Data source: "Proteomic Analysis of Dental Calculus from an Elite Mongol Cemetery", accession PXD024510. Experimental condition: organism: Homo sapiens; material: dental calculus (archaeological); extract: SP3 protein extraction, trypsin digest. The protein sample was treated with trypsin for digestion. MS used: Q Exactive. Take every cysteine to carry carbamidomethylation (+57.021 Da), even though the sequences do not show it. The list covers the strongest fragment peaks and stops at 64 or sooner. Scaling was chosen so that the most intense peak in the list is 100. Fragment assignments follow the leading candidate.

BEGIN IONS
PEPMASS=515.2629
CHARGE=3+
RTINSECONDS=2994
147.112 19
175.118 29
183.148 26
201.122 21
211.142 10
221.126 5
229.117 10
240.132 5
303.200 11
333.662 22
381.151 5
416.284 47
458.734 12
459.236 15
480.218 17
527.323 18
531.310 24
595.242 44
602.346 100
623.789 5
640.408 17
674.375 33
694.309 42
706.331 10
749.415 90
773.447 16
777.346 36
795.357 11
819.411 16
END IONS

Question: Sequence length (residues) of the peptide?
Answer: It has 15 residues.

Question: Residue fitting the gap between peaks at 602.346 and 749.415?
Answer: Peak-to-peak difference 147.069; matches phenylalanine (F), residue mass 147.068.

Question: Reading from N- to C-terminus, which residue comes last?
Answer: Residue: lysine (K).

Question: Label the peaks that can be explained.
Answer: 147.11 -> y1, 303.20 -> y3, 416.28 -> y4, 531.31 -> y5, 602.35 -> y6, 749.42 -> y7, 381.15 -> b4, 480.22 -> b5, 595.24 -> b6, 694.31 -> b7, 795.36 -> b8, 777.35 -> b8-18, 201.12 -> internal VT, 229.12 -> internal DL

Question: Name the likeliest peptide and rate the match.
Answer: GGEHVDVTFADLGVK
Conf.: firm, 99%

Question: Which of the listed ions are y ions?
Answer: y1, y3, y4, y5, y6 and y7.